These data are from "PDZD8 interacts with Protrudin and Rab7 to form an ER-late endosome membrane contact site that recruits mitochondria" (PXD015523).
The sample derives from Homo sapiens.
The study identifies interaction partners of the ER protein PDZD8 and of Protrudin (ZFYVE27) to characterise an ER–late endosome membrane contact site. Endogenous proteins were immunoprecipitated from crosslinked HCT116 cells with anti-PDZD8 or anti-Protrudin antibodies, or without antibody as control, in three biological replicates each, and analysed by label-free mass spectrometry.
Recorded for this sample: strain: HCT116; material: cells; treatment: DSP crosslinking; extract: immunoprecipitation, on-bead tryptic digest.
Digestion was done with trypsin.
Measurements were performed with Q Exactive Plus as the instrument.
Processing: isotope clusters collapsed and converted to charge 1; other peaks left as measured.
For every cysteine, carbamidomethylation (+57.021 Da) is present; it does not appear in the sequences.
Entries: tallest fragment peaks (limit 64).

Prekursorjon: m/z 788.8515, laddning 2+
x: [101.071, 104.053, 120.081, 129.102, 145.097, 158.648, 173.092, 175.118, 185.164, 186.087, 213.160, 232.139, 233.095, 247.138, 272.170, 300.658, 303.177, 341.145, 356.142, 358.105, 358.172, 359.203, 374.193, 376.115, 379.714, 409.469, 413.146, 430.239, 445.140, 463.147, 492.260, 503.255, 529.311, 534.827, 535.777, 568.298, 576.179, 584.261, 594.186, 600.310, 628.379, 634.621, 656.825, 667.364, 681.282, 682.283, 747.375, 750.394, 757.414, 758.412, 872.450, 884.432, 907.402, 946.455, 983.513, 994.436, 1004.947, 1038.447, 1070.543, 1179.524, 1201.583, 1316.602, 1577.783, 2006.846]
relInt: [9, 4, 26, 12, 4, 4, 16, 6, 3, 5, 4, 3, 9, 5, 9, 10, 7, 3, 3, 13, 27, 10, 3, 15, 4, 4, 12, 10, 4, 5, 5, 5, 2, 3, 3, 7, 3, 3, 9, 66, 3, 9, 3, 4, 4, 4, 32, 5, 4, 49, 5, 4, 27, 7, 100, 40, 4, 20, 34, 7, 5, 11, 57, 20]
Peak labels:
  175.118 y1 +R
  272.170 y2 +P
  359.203 y3 +S
  430.239 y4 +A
  529.311 y5 +V
  628.379 y6 +V
  757.414 y7 +E
  983.513 y9 +PE
  492.260 y9++
  1070.543 y10 +S
  535.777 y10++
  1201.583 y11 +M
  1316.602 y12 +D
  376.115 b3 +EMD
  594.186 b5 +MS
  358.105 b3-H2O
  576.179 b5-H2O
  233.095 a2
  356.142 int PEE
  104.053 M immonium
What it could be:
1. EMDMSPEEVVASPR: 0.99
Modified residues: none | Precursor error: -1.6 ppm | Intensity explained: 32% | Backbone bonds with an ion: 11 of 13